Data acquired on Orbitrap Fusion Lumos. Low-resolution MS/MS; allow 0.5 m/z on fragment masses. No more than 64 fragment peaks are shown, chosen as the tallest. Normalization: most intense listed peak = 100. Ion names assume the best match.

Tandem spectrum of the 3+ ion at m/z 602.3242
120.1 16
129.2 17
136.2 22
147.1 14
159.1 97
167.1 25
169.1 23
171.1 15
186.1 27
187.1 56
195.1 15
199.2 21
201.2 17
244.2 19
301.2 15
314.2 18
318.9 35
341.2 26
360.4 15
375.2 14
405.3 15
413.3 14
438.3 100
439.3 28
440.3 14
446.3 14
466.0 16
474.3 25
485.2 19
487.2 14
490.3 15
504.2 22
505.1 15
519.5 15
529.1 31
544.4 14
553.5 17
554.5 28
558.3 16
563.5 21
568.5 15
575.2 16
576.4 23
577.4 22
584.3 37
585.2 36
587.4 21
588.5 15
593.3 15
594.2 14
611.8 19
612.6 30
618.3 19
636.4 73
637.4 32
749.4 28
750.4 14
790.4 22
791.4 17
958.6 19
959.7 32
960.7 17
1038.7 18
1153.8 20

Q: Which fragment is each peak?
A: y1 147.1, a2 159.1, b2-H2O 169.1, y3(2+) 171.1, b2 187.1, y2 or b3 244.2, y6(2+) 318.9, y3 341.2, y4 438.3, y4 M+1 439.3, b5 485.2, y10(2+) or b10(2+) 529.1, y11-H3PO4(2+) 563.5, b11-H2O(2+) 576.4, y11(2+) 612.6, y6 636.4, y6 M+1 637.4, y7 749.4, y7 M+1 750.4, b10-H3PO4 958.6, y9 959.7, y9 M+1 960.7

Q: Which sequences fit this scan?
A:
1) SVGQLPS(+79.97)PPLLPTPPPK (99%)